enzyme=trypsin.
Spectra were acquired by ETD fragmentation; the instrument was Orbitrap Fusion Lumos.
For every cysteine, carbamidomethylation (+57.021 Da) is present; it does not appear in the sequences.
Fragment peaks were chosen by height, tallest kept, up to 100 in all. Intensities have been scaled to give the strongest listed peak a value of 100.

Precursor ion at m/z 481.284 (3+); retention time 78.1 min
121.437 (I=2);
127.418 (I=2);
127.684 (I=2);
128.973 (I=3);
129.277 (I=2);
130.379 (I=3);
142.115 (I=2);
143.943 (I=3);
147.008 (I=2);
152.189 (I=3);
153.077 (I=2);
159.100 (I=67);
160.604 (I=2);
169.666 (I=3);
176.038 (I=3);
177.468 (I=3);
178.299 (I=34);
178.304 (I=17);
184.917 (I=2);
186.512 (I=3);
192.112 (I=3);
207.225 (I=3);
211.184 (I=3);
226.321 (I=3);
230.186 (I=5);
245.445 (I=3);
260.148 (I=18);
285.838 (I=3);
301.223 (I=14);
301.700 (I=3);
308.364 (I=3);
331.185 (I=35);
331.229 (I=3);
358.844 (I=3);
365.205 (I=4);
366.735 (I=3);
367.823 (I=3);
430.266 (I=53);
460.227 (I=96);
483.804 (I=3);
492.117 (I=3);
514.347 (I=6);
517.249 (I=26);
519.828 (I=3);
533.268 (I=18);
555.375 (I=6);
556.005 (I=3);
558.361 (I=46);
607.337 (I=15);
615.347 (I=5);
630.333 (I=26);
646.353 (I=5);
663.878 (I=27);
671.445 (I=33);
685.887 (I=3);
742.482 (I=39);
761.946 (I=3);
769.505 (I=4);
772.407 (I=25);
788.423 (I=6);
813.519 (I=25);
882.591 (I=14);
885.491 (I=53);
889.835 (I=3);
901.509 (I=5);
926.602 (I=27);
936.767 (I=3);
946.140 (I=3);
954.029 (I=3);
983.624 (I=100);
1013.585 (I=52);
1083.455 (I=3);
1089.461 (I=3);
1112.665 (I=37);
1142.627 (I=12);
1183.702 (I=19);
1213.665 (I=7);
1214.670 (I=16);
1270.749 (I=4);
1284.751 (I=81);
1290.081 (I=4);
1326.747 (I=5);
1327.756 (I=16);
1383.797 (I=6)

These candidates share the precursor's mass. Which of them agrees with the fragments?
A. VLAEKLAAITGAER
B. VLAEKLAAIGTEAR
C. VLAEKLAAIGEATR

The answer is C. Matched fragment ions of the c and z series: 20 for A, 22 for B and 26 for C.

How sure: high, 99%
Interpreted peaks:
* 983.624 = c10+
* 460.227 = z4+
* 1284.751 = c13+
* 159.100 = z1+
* 430.266 = c4+
* 885.491 = z9+
* 1013.585 = z10+
* 558.361 = c5+
* 742.482 = c7+
* 1112.665 = c11+
* 331.185 = z3+
* 671.445 = c6+
* 663.878 = z13++
* 926.602 = c9+
* 517.249 = z5+
* 630.333 = z6+
* 772.407 = z8+
* 813.519 = c8+
* 1183.702 = c12+
* 533.268 = y5+
* 260.148 = z2+
* 1327.756 = z13+H+
* 1214.670 = z12+H+
* 607.337 = z12++
* 301.223 = c3+
* 1142.627 = z11+
* 1213.665 = z12+
* 788.423 = y8+
* 1326.747 = z13+
* 901.509 = y9+
* 230.186 = c2+
* 646.353 = y6+